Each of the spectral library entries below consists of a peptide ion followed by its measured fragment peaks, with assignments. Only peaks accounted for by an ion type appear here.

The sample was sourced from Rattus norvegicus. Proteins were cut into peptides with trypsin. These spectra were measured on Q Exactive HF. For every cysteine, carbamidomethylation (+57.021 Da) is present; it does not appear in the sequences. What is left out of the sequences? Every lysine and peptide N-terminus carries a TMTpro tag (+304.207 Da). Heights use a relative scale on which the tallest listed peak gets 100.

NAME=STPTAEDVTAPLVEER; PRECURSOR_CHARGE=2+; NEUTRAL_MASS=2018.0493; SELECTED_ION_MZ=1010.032
ProductMz	Intensity	Annotation
1526.77	100	y14
1013.56	85	y9
493.29	48	b2
392.25	39	b1
1006.50	38	b7
742.41	35	y6
1128.59	25	y10
304.16	24	y2
175.12	24	y1
1627.82	23	y15
1277.65	21	b10
914.49	19	y8
813.45	19	y7
1328.67	19	y12
1259.65	15	b10-H2O
1206.62	15	b9
1105.57	14	b8
1257.63	13	y11
465.30	12	a2
305.21	12	intact tag
891.47	12	b6
691.40	11	b4
762.43	11	b5
1429.72	11	y13
475.28	10	b2-H2O
725.38	9	y6-NH3
1508.76	8	y14-H2O
433.20	5	y3
211.14	5	internal-PL
How sure: near certain, 99%

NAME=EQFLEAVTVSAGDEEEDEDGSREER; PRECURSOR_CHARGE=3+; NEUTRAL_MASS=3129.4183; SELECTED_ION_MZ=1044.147
ProductMz	Intensity	Annotation
3130.42	100	p
733.36	26	y6
977.43	13	y8
1479.58	11	y12
951.51	9	b5
1022.55	8	b6
2956.30	8	b24
709.38	6	b3
1121.62	6	b7
822.47	5	b4
304.16	4	y2
175.12	4	y1
2179.92	3	y20
1222.66	3	b8
2697.18	3	y24
848.39	3	y7
1204.66	3	b8-H2O
1092.46	3	y9
434.26	3	b1
1461.57	3	y12-H2O
1221.50	2	y10
1303.72	2	b9-H2O
2569.12	2	y23
562.32	2	b2
1809.70	2	y16
1350.54	2	y11
2679.15	2	y24-H2O
2422.05	2	y22
2308.96	2	y21
2009.82	2	y18
959.42	2	y8-H2O
1651.85	2	b13
716.33	2	y6-NH3
1634.61	1	y14-NH3
1792.68	1	y16-NH3
1651.63	1	y14
2827.27	1	b23
1594.61	1	y13
305.21	1	intact tag
2108.88	1	y19
1908.77	1	y17
433.20	1	y3
How sure: near certain, 99%

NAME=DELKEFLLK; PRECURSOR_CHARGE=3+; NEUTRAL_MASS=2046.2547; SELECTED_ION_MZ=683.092
ProductMz	Intensity	Annotation
2047.26	100	p
451.32	29	y1
1483.87	24	b7
1370.78	20	b6
564.40	16	y2
1596.95	16	b8
1223.71	14	b5
824.56	11	y4
305.21	10	intact tag
420.24	10	b1
677.49	10	y3
120.08	10	F immonium
953.60	9	y5
549.28	8	b2
1094.67	7	b4
662.37	7	b3
1628.03	6	y8
1342.79	6	a6
1455.87	5	a7
1385.90	4	y6
1498.99	4	y7
1466.83	4	b7-NH3
How sure: near certain, 99%

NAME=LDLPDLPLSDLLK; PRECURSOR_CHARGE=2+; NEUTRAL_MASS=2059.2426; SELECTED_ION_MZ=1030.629
ProductMz	Intensity	Annotation
533.33	100	b2
1089.69	72	y7
646.41	65	b3
451.32	57	y1
1414.85	51	y10
971.57	48	b6
677.49	31	y3
1202.77	29	y8
418.30	24	b1
879.55	21	y5
564.40	21	y2
1383.77	19	b10
1527.93	18	y11
305.21	16	intact tag
792.52	13	y4
618.41	12	a3
390.30	10	a1
1496.86	8	b11
1642.96	8	y12
1609.94	7	b12
1317.79	7	y9
1181.71	6	b8
943.58	6	a6
413.20	6	internal-PLSD
526.29	6	internal-PLSDL
639.37	5	internal-PLSDLL
326.17	5	internal-DLP
How sure: near certain, 99%

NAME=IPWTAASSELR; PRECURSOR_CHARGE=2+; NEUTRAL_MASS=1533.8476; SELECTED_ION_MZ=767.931
ProductMz	Intensity	Annotation
1117.56	100	y10
1534.86	55	p
418.30	41	b1
390.30	24	a1
305.21	16	intact tag
288.20	9	y2
175.12	8	y1
834.43	6	y8
1020.51	4	y9
1100.54	4	y10-NH3
1099.55	4	y10-H2O
733.38	4	y7
855.51	3	b5-H2O
527.26	2	internal-PWTAA
662.35	2	y6
284.14	2	internal-PW
385.19	2	internal-PWT
701.43	2	b3
271.18	2	y2-NH3
256.14	2	internal-PW-CO
802.48	2	b4
1247.66	1	b9
158.09	1	y1-NH3
456.23	1	internal-PWTA
How sure: near certain, 99%